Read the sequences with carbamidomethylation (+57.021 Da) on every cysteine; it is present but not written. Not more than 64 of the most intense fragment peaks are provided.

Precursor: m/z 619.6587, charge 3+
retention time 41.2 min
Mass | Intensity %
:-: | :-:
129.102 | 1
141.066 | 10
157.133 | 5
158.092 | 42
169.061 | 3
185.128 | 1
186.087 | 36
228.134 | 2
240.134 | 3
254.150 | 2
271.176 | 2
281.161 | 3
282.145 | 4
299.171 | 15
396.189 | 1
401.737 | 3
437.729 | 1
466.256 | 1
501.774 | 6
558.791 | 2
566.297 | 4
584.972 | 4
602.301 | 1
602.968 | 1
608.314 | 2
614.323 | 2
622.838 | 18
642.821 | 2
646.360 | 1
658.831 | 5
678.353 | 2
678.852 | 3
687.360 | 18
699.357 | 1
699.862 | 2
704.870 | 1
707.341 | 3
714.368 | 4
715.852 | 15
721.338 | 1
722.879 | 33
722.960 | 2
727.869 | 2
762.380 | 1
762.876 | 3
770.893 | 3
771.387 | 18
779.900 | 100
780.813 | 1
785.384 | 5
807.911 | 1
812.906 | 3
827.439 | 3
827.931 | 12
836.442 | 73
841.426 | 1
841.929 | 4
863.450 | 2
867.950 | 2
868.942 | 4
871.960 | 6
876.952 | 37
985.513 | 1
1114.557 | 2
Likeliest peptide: NALNAELEAERQSRQK
Certainty: 0.99
Mods: none | Molecular formula: C75H129N27O28 | Calculated monoisotopic mass: 1855.9500 Da | Precursor error: +2.3 ppm | Bonds covered: 11 of 15 | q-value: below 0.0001 | Neutral mass: 1855.954 Da
Peak annotations: 646.360 y5, 401.737 y6 2+ +R, 466.256 y7 2+ +E, 501.774 y8 2+ +A, 566.297 y9 2+ +E, 622.838 y10 2+ +L, 687.360 y11 2+ +E, 722.879 y12 2+ +A, 779.900 y13 2+ +N, 836.442 y14 2+ +L, 871.960 y15 2+ +A, 186.087 b2 +NA, 299.171 b3 +L, 129.102 y1-H2O, 985.513 y8-NH3, 1114.557 y9-NH3, 614.323 y10-NH3 2+, 678.353 y11-H2O 2+, 678.852 y11-NH3 2+, 714.368 y12-NH3 2+, 770.893 y13-H2O 2+, 771.387 y13-NH3 2+, 827.439 y14-H2O 2+, 827.931 y14-NH3 2+, 863.450 y15-NH3 2+, 169.061 b2-NH3, 281.161 b3-H2O, 282.145 b3-NH3, 396.189 b4-NH3, 158.092 a2, 271.176 a3, 157.133 int. AL-CO, 185.128 int. AL, 228.134 int. LN

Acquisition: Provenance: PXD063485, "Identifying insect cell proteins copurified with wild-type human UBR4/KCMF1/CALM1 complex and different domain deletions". The sample under study is from Trichoplusia ni. Conditions of this sample: strain: High Five cells; material: purified recombinant human UBR4/KCMF1/CALM1 complex with copurified insect proteins; extract: HisTrap affinity and size-exclusion purification. The sample was digested using trypsin. Peptides were fragmented with HCD and the spectra were recorded on Orbitrap Exploris 480.